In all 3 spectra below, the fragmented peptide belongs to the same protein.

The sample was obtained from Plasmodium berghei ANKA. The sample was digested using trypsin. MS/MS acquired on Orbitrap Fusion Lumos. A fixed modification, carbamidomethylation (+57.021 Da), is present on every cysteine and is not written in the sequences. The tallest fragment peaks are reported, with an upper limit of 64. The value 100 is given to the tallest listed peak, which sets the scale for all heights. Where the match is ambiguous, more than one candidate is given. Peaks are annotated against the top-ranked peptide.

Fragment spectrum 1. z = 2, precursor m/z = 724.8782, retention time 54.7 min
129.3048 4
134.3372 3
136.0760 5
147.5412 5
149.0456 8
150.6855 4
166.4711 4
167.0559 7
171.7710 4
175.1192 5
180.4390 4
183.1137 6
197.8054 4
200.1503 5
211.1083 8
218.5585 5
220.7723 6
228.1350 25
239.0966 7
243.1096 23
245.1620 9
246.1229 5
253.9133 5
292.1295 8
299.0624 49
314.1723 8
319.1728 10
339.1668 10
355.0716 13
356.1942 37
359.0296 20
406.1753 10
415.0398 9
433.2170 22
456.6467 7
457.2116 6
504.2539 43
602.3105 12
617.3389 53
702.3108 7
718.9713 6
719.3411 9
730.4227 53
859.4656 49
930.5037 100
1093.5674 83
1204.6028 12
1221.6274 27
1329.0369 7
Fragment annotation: 175.1192 [y1]; 319.1728 [y3]; 433.2170 [y4]; 504.2539 [y5]; 617.3389 [y6]; 730.4227 [y7]; 859.4656 [y8]; 930.5037 [y9]; 1093.5674 [y10]; 1221.6274 [y11]; 228.1350 [b2]; 356.1942 [b3]; 719.3411 [b6]; 1204.6028 [y11-NH3]; 602.3105 [y11-H2O^2+]; 211.1083 [b2-NH3]; 339.1668 [b3-NH3]; 702.3108 [b6-NH3]; 243.1096 [NQ internal]; 292.1295 [QY internal]; 314.1723 [AEL internal]; 406.1753 [NQY internal]; 136.0760 [Imm-Y]
Putative peptide: INQYAELLANSGR (99%)

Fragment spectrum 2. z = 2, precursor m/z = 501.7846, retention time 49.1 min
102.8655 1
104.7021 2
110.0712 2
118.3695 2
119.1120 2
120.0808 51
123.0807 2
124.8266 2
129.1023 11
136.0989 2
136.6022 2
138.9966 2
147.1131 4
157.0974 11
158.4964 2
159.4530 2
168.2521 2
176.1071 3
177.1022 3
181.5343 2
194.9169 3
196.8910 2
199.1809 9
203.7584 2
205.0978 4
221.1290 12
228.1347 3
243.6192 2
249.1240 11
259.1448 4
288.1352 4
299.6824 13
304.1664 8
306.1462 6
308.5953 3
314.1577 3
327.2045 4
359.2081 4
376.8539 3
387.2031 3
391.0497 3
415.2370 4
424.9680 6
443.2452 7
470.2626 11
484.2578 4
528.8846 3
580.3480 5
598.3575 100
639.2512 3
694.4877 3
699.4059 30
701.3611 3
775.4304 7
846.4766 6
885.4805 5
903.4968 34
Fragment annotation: 147.1131 [y1]; 598.3575 [y6]; 299.6824 [y6^2+]; 699.4059 [y7]; 846.4766 [y8]; 903.4968 [y9]; 157.0974 [b2]; 304.1664 [b3]; 580.3480 [y6-H2O]; 885.4805 [y9-H2O]; 443.2452 [y9-H2O^2+]; 387.2031 [b4-H2O]; 484.2578 [b5-H2O]; 129.1023 [a2]; 177.1022 [GF-CO internal]; 205.0978 [GF internal]; 221.1290 [FT-CO internal]; 249.1240 [FT internal]; 288.1352 [GFT-H2O internal]; 306.1462 [GFT internal]; 120.0808 [Imm-F]
Putative peptide: VGFTPPSGIK (99%)

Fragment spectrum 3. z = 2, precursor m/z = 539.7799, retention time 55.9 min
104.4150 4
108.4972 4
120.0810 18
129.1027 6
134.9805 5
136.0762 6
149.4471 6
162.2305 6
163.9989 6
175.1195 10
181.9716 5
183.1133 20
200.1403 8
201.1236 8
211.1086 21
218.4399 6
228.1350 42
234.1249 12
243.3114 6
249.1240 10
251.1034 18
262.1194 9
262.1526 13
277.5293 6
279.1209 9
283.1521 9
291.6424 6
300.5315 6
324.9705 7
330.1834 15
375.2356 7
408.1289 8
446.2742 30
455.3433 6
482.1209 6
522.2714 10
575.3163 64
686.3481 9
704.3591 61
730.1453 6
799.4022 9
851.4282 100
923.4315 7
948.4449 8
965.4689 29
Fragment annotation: 175.1195 [y1]; 262.1526 [y2]; 375.2356 [y3]; 446.2742 [y4]; 575.3163 [y5]; 704.3591 [y6]; 851.4282 [y7]; 965.4689 [y8]; 228.1350 [b2]; 686.3481 [y6-H2O]; 948.4449 [y8-NH3]; 211.1086 [b2-NH3]; 799.4022 [b7-H2O]; 200.1403 [a2]; 183.1133 [LS-H2O internal]; 201.1236 [LS internal]; 234.1249 [NF-CO internal]; 262.1194 [NF internal]; 120.0810 [Imm-F]
Putative peptide: LNFEEALSR (99%)

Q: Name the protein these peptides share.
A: Protein transport protein SEC31, putative (PBANKA_0311000, A0A509ACF2).

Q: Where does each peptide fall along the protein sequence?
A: LNFEEALSR (64-72), INQYAELLANSGR (875-887), VGFTPPSGIK (1224-1233).

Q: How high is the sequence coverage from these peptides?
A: In residues: 32 of 1388, or 2%.